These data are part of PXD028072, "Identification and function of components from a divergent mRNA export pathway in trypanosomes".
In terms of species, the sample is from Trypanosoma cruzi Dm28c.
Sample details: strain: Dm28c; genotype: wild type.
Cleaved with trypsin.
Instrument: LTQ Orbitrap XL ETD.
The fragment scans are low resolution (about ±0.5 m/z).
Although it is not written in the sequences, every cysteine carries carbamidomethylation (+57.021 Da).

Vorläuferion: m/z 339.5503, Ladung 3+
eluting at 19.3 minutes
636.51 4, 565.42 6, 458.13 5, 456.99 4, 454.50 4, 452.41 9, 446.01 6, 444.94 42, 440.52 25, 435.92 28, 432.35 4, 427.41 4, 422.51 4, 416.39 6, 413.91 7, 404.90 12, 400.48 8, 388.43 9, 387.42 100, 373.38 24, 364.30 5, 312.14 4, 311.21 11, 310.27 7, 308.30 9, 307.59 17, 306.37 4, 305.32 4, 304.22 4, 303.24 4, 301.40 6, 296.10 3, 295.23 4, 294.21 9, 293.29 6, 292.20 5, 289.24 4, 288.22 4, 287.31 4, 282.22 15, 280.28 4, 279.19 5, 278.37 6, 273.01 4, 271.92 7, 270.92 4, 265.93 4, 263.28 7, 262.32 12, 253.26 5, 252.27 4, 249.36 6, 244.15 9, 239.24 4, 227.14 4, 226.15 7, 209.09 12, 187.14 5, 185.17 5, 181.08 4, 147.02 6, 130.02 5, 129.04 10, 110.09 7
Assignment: HAVVRPLPK
Confidence: almost certain
Mods: none | Elemental formula: C47H81N15O10 | Monoisotopic mass: 1015.6291 Da | Precursor error: -0.0 ppm | Explained intensity: 40% | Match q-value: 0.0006 | Precursor neutral mass: 1015.629 Da | Residues whose order the peaks leave open: V4-R5, P6-L7
Fragment annotation: 147.02 [y1], 244.15 [y2], 404.90 [y7++], 440.52 [y8++], 294.21 [y8+++], 209.09 [b2], 308.30 [b3], 282.22 [b5++], 387.42 [b7++], 435.92 [b8++], 129.04 [y1-H2O]